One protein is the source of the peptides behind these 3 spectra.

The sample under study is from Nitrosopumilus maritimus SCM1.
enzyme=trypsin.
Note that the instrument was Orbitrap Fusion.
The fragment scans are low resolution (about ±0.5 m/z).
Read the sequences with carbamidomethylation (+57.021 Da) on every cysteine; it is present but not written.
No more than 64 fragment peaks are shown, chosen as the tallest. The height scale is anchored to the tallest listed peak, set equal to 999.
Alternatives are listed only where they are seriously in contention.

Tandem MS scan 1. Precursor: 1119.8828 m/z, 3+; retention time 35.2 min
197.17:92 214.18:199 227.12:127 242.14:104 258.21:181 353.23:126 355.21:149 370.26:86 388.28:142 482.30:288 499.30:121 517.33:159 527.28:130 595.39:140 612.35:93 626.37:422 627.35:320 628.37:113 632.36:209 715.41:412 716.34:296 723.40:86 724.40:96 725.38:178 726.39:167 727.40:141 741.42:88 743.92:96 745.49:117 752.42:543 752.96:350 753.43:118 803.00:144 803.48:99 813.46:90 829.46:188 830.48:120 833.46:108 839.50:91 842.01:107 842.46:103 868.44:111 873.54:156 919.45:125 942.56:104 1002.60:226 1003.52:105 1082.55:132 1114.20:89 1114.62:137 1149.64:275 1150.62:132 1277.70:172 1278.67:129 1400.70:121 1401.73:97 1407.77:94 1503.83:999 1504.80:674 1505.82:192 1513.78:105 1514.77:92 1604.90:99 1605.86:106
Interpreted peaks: 1503.83 y12; 1504.80 y12 iso1; 752.42 y12(2+); 482.30 b4-NH3; 1149.64 y9; 1002.60 y8; 632.36 y5; 214.18 a2; 258.21 y2-NH3; 1277.70 y10; 517.33 y4; 873.54 y7; 803.00 y13(2+); 388.28 y3; 595.39 b5-NH3; 1150.62 y9 iso1; 527.28 b9(2+); 353.23 b3-NH3; 499.30 b4; 745.49 y6; 868.44 b15-H2O(2+); 842.01 b14(2+); 1605.86 y13 iso1; 1003.52 y8 iso1; 242.14 b2; 1604.90 y13; 724.40 b6-NH3; 1407.77 b12-NH3; 612.35 b5; 1114.20 p-H2O(3+); 741.42 b6; 723.40 b6-H2O; 370.26 b3
Call: QIQELESKPELEEEATPEQFEQLDELQK
Reliability: almost certain

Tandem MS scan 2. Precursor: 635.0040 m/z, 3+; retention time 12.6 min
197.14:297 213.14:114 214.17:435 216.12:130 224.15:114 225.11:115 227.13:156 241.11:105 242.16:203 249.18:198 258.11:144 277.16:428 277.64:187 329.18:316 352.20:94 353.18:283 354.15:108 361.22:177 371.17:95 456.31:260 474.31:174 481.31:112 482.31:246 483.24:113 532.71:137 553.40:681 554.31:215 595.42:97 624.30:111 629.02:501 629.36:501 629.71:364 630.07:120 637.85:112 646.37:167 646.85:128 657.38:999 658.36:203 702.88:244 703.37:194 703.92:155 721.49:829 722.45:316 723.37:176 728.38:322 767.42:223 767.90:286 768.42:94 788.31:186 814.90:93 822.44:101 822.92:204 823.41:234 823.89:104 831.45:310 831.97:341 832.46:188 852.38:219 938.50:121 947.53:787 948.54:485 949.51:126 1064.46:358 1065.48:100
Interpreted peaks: 721.49 y7; 947.53 y9; 553.40 y5; 629.02 p-H2O(3+); 948.54 y9 iso1; 214.17 a2; 277.16 y5(2+); 722.45 y7 iso1; 831.45 y15(2+); 456.31 y4; 482.31 b4-NH3; 702.88 y13(2+); 767.42 y14(2+); 554.31 y5 iso1; 242.16 b2; 474.31 y9(2+); 646.37 y12(2+); 225.11 b2-NH3; 224.15 b2-H2O; 481.31 b4-H2O; 624.30 y6; 595.42 b5-NH3
Call: QIQELESKPEPAPPSPR
Reliability: almost certain

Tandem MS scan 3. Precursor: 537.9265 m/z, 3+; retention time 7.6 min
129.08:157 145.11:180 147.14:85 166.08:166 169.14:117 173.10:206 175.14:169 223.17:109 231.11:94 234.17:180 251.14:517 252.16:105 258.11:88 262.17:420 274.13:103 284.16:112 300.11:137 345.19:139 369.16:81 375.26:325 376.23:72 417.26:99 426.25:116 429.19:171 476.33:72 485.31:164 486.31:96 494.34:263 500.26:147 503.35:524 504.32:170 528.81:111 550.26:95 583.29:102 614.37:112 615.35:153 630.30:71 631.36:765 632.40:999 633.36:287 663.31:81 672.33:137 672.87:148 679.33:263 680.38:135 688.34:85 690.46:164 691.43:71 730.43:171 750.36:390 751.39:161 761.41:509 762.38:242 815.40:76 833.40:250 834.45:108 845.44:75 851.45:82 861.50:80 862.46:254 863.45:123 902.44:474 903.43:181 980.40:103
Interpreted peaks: 632.40 y5; 503.35 y4; 251.14 b2; 761.41 y6; 262.17 y2; 375.26 y3; 633.36 y5 iso1; 679.33 b6; 862.46 y7; 833.40 b8-H2O; 762.38 y6 iso1; 504.32 y4 iso1; 175.14 y1; 485.31 y4-H2O; 615.35 y5-NH3; 680.38 b6 iso1; 863.45 y7 iso1; 426.25 b8(2+); 614.37 y5-H2O; 223.17 a2; 834.45 b8-H2O iso1; 980.40 b9; 417.26 b4-H2O or b8-H2O(2+); 550.26 b5; 851.45 b8; 845.44 y7-NH3; 376.23 y3 iso1
Call: LHPSDEATEEQISR
Reliability: almost certain

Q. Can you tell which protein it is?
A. DUF5679 domain-containing protein (Nmar_1591, A9A609).

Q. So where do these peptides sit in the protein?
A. QIQELESKPEPAPPSPR (213-229), QIQELESKPELEEEATPEQFEQLDELQK (392-419), LHPSDEATEEQISR (470-483).

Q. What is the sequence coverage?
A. The sequence coverage is 59 of 581 residues, equal to 10%.